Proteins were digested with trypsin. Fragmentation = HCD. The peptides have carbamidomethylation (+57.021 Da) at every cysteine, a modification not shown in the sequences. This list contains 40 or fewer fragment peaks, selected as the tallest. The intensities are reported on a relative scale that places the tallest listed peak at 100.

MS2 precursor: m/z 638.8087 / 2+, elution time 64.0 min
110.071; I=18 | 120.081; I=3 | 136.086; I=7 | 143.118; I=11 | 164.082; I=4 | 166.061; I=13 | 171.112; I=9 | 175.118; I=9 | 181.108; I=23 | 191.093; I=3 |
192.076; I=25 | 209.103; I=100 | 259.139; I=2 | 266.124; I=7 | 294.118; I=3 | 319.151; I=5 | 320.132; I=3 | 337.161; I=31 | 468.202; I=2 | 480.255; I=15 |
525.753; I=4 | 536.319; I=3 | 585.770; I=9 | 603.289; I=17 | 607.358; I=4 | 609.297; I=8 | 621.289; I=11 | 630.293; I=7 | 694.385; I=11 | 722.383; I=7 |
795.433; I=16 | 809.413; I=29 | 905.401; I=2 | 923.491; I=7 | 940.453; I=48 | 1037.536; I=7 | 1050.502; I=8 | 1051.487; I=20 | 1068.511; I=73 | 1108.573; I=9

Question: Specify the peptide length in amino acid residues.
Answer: Residue count: 11.

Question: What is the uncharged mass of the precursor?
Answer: 1275.603 Da, which is the difference m/z − 1.00728 multiplied by 2.

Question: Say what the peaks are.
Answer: 175.118 y1 +R | 480.255 y4 +GFT | 609.297 y5 +E | 722.383 y6 +L | 809.413 y7 +S | 940.453 y8 +M | 1068.511 y9 +Q | 603.289 y10²⁺ +H | 209.103 b2 +AH | 337.161 b3 +Q | 468.202 b4 +M | 259.139 y2-NH3 | 1050.502 y9-H2O | 1051.487 y9-NH3 | 525.753 y9-H2O²⁺ | 191.093 b2-H2O | 319.151 b3-H2O | 320.132 b3-NH3 | 181.108 a2 | 630.293 parent-NH3²⁺ | 266.124 HQ internal | 110.071 imm H | 120.081 imm F

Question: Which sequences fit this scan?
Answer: AHQMSLEGFTR, near certain, 99%